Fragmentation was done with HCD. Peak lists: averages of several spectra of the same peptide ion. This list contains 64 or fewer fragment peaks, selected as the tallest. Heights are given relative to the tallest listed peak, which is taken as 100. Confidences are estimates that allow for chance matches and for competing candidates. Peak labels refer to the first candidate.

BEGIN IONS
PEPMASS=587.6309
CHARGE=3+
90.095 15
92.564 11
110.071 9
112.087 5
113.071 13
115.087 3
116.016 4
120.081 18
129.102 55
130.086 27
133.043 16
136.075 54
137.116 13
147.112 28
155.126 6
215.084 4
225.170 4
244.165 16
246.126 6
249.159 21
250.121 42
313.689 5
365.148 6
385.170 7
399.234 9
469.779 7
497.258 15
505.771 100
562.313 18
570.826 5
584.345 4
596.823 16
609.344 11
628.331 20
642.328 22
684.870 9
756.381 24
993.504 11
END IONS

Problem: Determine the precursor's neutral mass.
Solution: Taking the proton mass 1.00728 off the m/z and then multiplying by 3 gives 1759.871 Da.

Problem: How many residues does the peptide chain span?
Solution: The peptide is 15 residues long.

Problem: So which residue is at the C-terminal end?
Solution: Lysine (K)

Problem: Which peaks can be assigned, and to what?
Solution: 147.112: y1 +K, 250.121: y2 +C, 365.148: y3 +D, 399.234: b3 +RLE, 313.689: b5(2+) +AR, 505.771: b9(2+), 562.313: b10(2+) +L, 642.328: b11(2+) +C[+57.0215], 756.381: b13(2+) +ID, 129.102: y1-H2O, 130.086: y1-NH3, 609.344: b5-NH3, 993.504: b9-NH3, 497.258: b9-NH3(2+), 385.170: int PTAD, 112.087: imm(R-NH3), 133.043: imm(C(cam))

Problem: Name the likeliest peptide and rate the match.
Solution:
- RLEARPTADLC[+57.0215]IDCK: near certain

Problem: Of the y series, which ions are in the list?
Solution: y1, y2 and y3.

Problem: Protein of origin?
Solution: RNA polymerase-binding transcription factor DksA (dksA, P0ABS1), residues 125 to 139.